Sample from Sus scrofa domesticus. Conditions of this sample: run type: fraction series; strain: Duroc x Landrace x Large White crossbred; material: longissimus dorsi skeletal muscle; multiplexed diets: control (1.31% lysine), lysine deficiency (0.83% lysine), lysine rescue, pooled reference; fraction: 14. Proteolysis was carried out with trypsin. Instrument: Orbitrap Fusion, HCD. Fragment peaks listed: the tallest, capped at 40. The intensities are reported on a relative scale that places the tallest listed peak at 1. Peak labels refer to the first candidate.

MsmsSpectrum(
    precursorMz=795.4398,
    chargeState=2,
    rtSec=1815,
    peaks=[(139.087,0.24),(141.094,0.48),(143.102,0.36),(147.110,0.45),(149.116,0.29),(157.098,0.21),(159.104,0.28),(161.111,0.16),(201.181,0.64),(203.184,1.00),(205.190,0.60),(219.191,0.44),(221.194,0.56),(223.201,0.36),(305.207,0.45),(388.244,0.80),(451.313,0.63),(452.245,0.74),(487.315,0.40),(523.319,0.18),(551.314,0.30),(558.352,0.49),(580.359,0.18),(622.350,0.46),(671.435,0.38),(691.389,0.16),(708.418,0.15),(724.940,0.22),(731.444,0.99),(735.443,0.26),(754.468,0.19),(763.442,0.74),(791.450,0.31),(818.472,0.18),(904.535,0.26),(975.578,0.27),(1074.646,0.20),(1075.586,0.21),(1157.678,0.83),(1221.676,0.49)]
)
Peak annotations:
y1 +K[iTRAQ8plex] 451.313
y2 +E 580.359
y3 +Q 708.418
b1 +[iTRAQ8plex]-M[Oxidation] 452.245
b2 +V 551.314
b3 +A 622.350
b4 +L 735.443
y3-NH3 691.389
y4-CH4SO 791.450
y5-CH4SO 904.535
y6-CH4SO 975.578
y7-CH4SO 1074.646
b2-CH4SO 487.315
b3-CH4SO 558.352
b4-CH4SO 671.435
b5-CH4SO 818.472
a2 523.319
precursor-CH4SO++ 763.442
Peptide matches:
- [iTRAQ8plex]-M[Oxidation]VALM[Oxidation]QEK[iTRAQ8plex] [99%]
Formula: C54[13C]14H120N16[15N]2O20S2
Calculated mass: 1588.8778 Da